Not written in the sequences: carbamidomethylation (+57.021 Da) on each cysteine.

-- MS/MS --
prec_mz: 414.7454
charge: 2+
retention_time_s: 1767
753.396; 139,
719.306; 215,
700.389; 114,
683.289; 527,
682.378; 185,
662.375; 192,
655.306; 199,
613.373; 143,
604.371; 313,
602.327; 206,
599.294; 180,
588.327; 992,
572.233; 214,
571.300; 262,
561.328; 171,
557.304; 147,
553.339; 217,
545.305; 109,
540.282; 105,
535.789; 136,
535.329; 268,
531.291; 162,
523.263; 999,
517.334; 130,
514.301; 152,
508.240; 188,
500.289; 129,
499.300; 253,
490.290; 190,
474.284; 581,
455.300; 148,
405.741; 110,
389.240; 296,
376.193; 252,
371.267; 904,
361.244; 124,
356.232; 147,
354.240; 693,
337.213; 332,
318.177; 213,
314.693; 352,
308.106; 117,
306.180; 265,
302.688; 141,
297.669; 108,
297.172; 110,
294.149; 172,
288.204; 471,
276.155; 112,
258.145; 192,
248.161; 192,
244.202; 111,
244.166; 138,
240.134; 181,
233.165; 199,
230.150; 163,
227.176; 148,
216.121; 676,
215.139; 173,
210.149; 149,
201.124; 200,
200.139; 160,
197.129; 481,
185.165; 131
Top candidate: (-17.03)-QLSKLEK
Chance of being right: 98%
Modified residues: cyclisation to pyroglutamate on the N-terminus | Chemical formula: C37H65N9O12 | Explained intensity: 16% | Cleavages seen: 5 of 6 | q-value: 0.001 | Residues whose order the peaks leave open: Q1-L2
Peak assignments: 197.129 a2+; 604.371 y5+; 389.240 y3+; 535.329 b5-H2O+; 553.339 b5+; 258.145 y2-H2O+; 682.378 b6+; 294.149 b3-H2O+; 302.688 y5++; 517.334 y4+; 276.155 y2+; 405.741 p-H2O++

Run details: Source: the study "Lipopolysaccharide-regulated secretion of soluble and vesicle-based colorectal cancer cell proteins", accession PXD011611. Sample from Homo sapiens. Sample details: health: colorectal cancer. The sample was digested using trypsin. Instrument: Q Exactive; fragmentation: HCD.